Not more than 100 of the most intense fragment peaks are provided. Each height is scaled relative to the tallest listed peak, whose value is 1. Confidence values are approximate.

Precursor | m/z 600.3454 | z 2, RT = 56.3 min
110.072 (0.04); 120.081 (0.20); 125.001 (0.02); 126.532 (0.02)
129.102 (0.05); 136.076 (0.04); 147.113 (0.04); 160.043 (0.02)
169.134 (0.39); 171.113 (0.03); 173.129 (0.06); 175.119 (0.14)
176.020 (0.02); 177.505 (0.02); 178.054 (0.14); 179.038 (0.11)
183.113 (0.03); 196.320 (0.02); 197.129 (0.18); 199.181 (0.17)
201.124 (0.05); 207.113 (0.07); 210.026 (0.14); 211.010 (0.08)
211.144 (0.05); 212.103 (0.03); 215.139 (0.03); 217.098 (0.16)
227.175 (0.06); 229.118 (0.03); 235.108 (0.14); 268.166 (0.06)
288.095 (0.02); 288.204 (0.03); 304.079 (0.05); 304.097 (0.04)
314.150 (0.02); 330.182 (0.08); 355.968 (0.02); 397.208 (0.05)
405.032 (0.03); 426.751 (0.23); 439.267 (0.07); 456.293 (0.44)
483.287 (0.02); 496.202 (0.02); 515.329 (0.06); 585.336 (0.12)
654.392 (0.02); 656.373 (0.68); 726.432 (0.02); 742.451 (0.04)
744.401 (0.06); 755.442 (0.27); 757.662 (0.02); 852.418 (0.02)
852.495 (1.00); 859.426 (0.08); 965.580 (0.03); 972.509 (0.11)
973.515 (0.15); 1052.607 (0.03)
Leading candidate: FSLPVAEPALR (99%)
Modified residues: none; Molecular formula: C56H90N14O15; Error: +4.4 ppm; Protein: Histone deacetylase 4 (HDAC4, P56524); Organism: Homo sapiens; Residues the ladder does not order: P8-A9
Fragment ions:
120.081: imm F
169.134: internal-PV-CO
171.113: internal-VA
173.129: internal-SL-CO
175.119: y1
183.113: internal-SL-H2O
197.129: internal-PV
201.124: internal-SL
207.113: a2
211.144: internal-LP
217.098: b2-H2O
235.108: b2
268.166: internal-PVA
288.204: y2
330.182: b3-H2O
397.208: internal-PVAE
426.751: y8^2
439.267: y4-NH3
456.293: y4
585.336: y5
656.373: y6
755.442: y7
852.495: y8
965.580: y9
1052.607: y10

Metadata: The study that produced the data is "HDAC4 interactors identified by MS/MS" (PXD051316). Species sampled: Homo sapiens. The sample: strain: SK-LMS-1; material: cell lysate; genotype: HDAC4-GFP expression; treatment: HDAC4-GFP pull-down (GFP-Trap beads); extract: immunoprecipitate, in-gel trypsin digest; method: nano LC-MS/MS, Top20 data-dependent acquisition. Digestion of the proteins employed trypsin. Fragmentation = HCD.